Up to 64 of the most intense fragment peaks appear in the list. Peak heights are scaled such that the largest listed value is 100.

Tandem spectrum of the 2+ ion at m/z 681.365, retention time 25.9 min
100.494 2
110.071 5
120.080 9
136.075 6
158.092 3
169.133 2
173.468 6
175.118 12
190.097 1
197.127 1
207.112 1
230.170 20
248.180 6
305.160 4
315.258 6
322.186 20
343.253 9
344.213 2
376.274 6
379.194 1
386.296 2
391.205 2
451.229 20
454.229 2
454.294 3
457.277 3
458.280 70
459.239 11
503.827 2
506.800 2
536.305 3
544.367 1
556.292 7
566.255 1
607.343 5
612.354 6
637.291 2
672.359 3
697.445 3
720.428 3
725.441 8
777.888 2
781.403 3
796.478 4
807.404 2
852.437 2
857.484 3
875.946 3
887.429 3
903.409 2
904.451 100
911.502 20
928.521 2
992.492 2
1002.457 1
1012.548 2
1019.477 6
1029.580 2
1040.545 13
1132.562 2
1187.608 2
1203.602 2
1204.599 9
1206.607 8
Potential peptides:
1. (+229.16)-LDPGLADEFR (prob. 99%)
Modifications: a TMT 6/10/11-plex tag on the N-terminus
Monoisotopic mass: 1360.7190 Da
Cleavages seen: 9 of 9
Protein: DUF1750-domain-containing protein (CTHT_0060280, G0SEZ9)
Organism: Chaetomium thermophilum
Peak assignments:
- 120.08: immonium F
- 158.09: y1-NH3
- 175.12: y1
- 230.17: cleaved tag
- 305.16: y2-NH3
- 315.26: a1
- 322.19: y2
- 343.25: b1
- 451.23: y3
- 454.23: internal-PGLAD
- 458.28: b2
- 566.26: y4
- 612.35: b4
- 637.29: y5
- 672.36: prec-H2O²⁺
- 697.45: a5
- 725.44: b5
- 796.48: b6
- 807.40: y7
- 887.43: y8-NH3
- 904.45: y8
- 911.50: b7
- 1002.46: y9-NH3
- 1012.55: a8
- 1019.48: y9
- 1040.55: b8
- 1187.61: b9

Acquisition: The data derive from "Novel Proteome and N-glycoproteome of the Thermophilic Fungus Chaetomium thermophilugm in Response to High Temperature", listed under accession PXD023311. Species of origin: Thermochaetoides thermophila. Recorded for this sample: strain: CGMCC 3.17990; material: mycelium; medium: CCM medium; time: 3 days growth; temperature: 30, 50 and 55 °C mixed in one TMT set; fraction: 8. Digest: trypsin. MS2 spectra: HCD, acquired on Q Exactive Plus.